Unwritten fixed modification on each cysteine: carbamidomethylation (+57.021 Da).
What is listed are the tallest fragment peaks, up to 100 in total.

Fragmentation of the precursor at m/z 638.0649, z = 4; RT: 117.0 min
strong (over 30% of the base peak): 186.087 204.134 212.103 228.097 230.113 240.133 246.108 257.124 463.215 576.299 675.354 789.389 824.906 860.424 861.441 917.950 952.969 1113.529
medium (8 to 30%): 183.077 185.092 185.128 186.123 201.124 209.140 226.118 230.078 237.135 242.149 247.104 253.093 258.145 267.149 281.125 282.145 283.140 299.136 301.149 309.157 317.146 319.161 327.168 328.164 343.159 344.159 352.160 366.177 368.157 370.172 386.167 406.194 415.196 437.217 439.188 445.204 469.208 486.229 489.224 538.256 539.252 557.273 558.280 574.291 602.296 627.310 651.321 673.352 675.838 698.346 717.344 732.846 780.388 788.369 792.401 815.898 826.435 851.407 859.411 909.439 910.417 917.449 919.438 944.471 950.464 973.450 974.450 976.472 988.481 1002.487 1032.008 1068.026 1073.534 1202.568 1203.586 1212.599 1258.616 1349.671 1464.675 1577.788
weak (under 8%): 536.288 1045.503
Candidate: GLSSAASAANAAIDHVHDWVLGSN(+0.98)GK
Certainty: 0.99
PTMs: deamidation on N24
Monoisotopic mass: 2548.2306 Da
Precursor error: -0.1 ppm
Explained intensity: 71%
Bond coverage: 19 of 25
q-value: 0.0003
Source protein: Malate dehydrogenase (mdh, Q1LKG0)
Protein positions: 236-261
Species: Cupriavidus metallidurans
Precursor neutral mass: 2548.230 Da
Annotated peaks: y6 (576.299) | y2 (204.134) | y5 (463.215) | int. SSA-H2O (228.097) | y10 (1113.529) | y8 (861.441) | int. SAA-H2O (212.103) | y15++ (824.906) | int. SAA (230.113) | y14++ (789.389) | int. SSA (246.108) | y18++ (952.969) | b3-H2O (240.133) | y17++ 13C (917.950) | y16++ (860.424) | int. AAN (257.124) | int. AN (186.087) | y9 (976.472) | y3 (319.161) | y13++ (732.846) | y17++ (917.449) | b3 (258.145) | y20++ (1032.008) | y13 (1464.675) | y19++ (988.481) | y4 (406.194) | int. DH (253.093) | int. LS (201.124) | int. AANA (328.164) | y2-H2O (186.123) | y11 (1212.599) | b4-H2O (327.168) | b7 (574.291) | y3-H2O (301.149) | int. DHV (352.160) | y12 (1349.671) | int. SSAA (317.146) | b8-H2O (627.310) | int. IDH (366.177) | y14 (1577.788) | y5-H2O (445.204) | y15-H2O++ (815.898) | int. AI (185.128) | y10++ (557.273) | int. SAAN (344.159) | int. HV (237.135) | int. DHVH (489.224) | b9-H2O (698.346) | y14-H2O++ (780.388) | int. AIDH (437.217) | int. HV-CO (209.140)

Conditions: The analysed material came from Cupriavidus metallidurans CH34. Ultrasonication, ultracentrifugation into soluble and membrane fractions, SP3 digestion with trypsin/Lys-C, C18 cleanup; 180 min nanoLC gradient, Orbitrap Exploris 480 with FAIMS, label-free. Experimental condition: medium: Tris-buffered mineral salt medium with sodium gluconate. Digestion enzyme: trypsin. Acquisition details: instrument Orbitrap Exploris 480, fragmentation HCD.